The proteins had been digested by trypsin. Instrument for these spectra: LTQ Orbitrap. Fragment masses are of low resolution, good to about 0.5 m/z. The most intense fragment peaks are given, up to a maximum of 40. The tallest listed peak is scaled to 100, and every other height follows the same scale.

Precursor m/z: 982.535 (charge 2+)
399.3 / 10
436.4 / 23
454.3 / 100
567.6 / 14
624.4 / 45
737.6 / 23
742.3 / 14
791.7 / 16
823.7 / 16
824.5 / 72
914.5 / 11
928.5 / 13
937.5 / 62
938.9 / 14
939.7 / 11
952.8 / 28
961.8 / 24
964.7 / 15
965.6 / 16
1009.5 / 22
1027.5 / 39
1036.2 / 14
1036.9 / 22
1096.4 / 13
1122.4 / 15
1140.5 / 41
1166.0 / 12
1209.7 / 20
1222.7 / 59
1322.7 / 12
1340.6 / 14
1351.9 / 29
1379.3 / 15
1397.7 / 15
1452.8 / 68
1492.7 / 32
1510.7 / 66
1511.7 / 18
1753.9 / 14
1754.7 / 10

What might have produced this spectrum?
LPSDVTEGEVISLGLPFGK[Label:13C(6)] (99%)

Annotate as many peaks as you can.
y(4) = 454.3; y(8) = 824.5; y(14) = 1452.8; b(15) = 1510.7; y(9) = 937.5; y(12) = 1222.7; y(6) = 624.4; b(11) = 1140.5; b(10) = 1027.5; b(15)-H2O = 1492.7; y(13) = 1351.9; y(7) = 737.6; y(4)-H2O = 436.4; y(10) = 1036.9; b(10)-H2O = 1009.5; b(12)-H2O = 1209.7; b(15) 13C = 1511.7; b(11)-H2O = 1122.4; b(14) = 1397.7; b(13) = 1340.6; y(5) = 567.6; b(7) = 742.3; y(17) = 1753.9; b(9) = 928.5; b(13)-H2O = 1322.7

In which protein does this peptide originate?
Polypyrimidine tract-binding protein 1 (Ptbp1, P17225), residues 65 to 83.

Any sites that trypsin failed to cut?
The peptide contains none.

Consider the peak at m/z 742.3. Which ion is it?
m/z 742.3: b(7), the first 7 residues (LPSDVTE), charge 1+.